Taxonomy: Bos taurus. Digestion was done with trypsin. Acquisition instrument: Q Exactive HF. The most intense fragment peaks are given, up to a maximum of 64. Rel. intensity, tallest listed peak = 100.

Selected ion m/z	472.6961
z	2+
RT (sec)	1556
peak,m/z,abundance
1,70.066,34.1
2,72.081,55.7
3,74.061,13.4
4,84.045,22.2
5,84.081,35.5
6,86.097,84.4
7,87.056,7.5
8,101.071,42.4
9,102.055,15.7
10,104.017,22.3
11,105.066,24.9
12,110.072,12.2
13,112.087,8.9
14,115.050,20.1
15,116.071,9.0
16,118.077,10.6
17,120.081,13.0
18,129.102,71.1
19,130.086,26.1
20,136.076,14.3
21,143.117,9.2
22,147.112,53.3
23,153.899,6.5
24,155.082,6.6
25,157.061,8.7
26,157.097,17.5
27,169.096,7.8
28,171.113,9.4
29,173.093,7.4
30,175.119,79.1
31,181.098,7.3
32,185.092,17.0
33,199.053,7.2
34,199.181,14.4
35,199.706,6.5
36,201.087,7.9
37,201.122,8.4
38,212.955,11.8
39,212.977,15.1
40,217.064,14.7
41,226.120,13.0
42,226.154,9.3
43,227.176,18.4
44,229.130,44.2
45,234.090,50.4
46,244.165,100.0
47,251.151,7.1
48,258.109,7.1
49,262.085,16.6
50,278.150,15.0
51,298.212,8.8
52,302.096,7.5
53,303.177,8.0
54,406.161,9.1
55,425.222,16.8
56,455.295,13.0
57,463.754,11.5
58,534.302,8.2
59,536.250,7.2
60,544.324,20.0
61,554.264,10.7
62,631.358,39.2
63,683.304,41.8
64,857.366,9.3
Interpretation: SC(pam)EEFMK (very strong)
Error: -0.3 ppm | Bonds covered: 6 of 6 | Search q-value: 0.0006 | Measured neutral mass: 943.378 Da
Ion assignments: 147.112 (y_1), 278.150 (y_2), 425.222 (y_3), 554.264 (y_4), 683.304 (y_5), 857.366 (y_6), 262.085 (b_2), 129.102 (y_1-H2O), 130.086 (y_1-NH3), 536.250 (y_4-H2O), 234.090 (a_2), 84.045 (immonium E-H2O), 84.081 (immonium K-NH3), 102.055 (immonium E), 120.081 (immonium F)